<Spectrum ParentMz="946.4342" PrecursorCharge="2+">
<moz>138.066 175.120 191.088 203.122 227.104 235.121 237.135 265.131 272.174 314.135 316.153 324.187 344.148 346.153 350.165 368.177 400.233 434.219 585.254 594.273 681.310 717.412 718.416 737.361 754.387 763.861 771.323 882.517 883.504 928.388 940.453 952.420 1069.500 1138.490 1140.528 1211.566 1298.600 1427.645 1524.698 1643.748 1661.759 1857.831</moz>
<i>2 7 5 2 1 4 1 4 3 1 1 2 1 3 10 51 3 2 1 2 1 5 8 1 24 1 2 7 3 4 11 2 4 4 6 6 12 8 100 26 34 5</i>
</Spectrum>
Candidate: MVHPESAAEGEPGAEQPR, probability 99%
Molecular formula: C78H122N24O29S
Bond coverage: 12 of 17
Neutral mass: 1890.854 Da
Order not fixed by the main ion series: M1-V2, G10-E11, P12-E15
Peak annotations:
* 1524.70 = y15
* 368.18 = b3
* 1661.76 = y16
* 1643.75 = y16-H2O
* 754.39 = y7
* 1298.60 = y13
* 940.45 = y9
* 350.17 = b3-H2O
* 1427.65 = y14
* 175.12 = y1
* 1140.53 = y11
* 1211.57 = y12
* 1069.50 = y10
* 235.12 = internal-HP
* 1138.49 = b11
* 400.23 = y3
* 272.17 = y2
* 203.12 = a2
* 594.27 = b5
* 952.42 = b9
* 314.14 = internal-PES
* 681.31 = b6
* 227.10 = internal-PE
* 585.25 = internal-PESAAE
* 737.36 = y7-NH3
* 237.14 = internal-VH

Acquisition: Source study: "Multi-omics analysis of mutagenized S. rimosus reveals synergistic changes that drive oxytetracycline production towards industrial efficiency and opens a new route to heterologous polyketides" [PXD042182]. organism=Streptomyces rimosus subsp. rimosus. Protease: trypsin. The mass spectrometer used for acquisition was Q Exactive HF. These are deconvoluted peaks, so an ion of higher charge, the precursor included, can appear at its 1+ m/z.